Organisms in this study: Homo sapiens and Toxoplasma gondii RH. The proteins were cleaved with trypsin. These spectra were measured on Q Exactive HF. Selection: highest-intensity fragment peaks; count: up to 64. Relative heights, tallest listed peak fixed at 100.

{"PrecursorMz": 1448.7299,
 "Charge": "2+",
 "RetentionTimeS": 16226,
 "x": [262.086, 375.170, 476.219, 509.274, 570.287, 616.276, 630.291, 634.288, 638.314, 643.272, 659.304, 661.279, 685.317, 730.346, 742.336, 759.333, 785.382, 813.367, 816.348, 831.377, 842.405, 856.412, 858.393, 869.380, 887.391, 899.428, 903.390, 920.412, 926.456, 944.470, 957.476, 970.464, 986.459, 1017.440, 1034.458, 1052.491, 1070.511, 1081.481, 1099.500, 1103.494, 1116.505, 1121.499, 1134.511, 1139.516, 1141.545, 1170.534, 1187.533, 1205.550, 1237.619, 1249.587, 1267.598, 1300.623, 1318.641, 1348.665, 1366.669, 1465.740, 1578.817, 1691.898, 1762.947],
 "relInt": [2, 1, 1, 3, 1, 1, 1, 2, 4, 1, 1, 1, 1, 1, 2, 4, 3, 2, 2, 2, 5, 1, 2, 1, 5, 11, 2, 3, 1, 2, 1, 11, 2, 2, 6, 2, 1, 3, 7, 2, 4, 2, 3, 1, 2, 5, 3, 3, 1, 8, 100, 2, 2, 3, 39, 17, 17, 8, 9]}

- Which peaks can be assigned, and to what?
  509.274 [y5+] | 638.314 [y6+ +E] | 785.382 [y7+ +F] | 842.405 [y8+ +G] | 899.428 [y9+ +G] | 970.464 [y10+ +A] | 1099.500 [y11+ +E] | 1170.534 [y12+ +A] | 1267.598 [y13+ +P] | 1366.669 [y14+ +V] | 1465.740 [y15+ +V] | 1578.817 [y16+ +L] | 1691.898 [y17+ +L] | 1762.947 [y18+ +A] | 262.086 [b2+ +NM[Oxidation]] | 375.170 [b3+ +I] | 476.219 [b4+ +T] | 634.288 [b6+ +GT] | 920.412 [b9+ +SQA] | 1134.511 [b11+ +DV] | 1205.550 [b12+ +A] | 1318.641 [b13+ +L] | 1249.587 [y13-H2O+] | 1348.665 [y14-H2O+] | 570.287 [b6-CH4SO+] | 616.276 [b6-H2O+] | 831.377 [b8-H2O+] | 856.412 [b9-CH4SO+] | 903.390 [b9-NH3+] | 1017.440 [b10-H2O+] | 1070.511 [b11-CH4SO+] | 1116.505 [b11-H2O+] | 1141.545 [b12-CH4SO+] | 1187.533 [b12-H2O+] | 1300.623 [b13-H2O+]

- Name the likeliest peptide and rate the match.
  NM[Oxidation]ITGTSQADVALLVVPAEAGGFEGAFSK (0.99)

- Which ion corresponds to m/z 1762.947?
  The peak at m/z 1762.947 is the ion y18+, which here means the last 18 residues (ALLVVPAEAGGFEGAFSK), charge 1+.